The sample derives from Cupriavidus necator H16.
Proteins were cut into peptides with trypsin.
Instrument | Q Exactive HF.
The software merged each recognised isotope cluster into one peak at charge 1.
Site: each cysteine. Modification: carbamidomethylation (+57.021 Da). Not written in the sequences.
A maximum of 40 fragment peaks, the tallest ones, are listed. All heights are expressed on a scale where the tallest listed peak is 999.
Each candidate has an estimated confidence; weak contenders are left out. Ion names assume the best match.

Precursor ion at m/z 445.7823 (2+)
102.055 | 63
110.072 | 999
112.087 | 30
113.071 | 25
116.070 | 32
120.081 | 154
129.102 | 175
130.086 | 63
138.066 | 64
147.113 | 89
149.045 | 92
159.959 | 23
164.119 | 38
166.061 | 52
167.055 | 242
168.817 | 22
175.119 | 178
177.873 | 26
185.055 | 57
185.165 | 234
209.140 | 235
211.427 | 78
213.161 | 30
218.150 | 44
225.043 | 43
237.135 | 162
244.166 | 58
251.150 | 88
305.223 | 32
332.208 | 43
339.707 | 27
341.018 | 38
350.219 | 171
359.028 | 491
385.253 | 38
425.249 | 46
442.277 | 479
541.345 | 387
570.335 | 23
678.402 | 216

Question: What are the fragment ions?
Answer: 175.119 is y1 | 385.253 is y3 | 442.277 is y4 | 541.345 is y5 | 678.402 is y6 | 339.707 is y6++ | 213.161 is b2 | 350.219 is b3 | 425.249 is y4-NH3 | 332.208 is b3-H2O | 185.165 is a2 | 209.140 is HV-CO internal | 237.135 is HV internal | 251.150 is IH internal | 110.072 is imm(H) | 112.087 is imm(R-NH3)

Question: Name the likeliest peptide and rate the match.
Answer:
1. VIHVGPLR (high)

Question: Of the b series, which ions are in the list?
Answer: b2 and b3.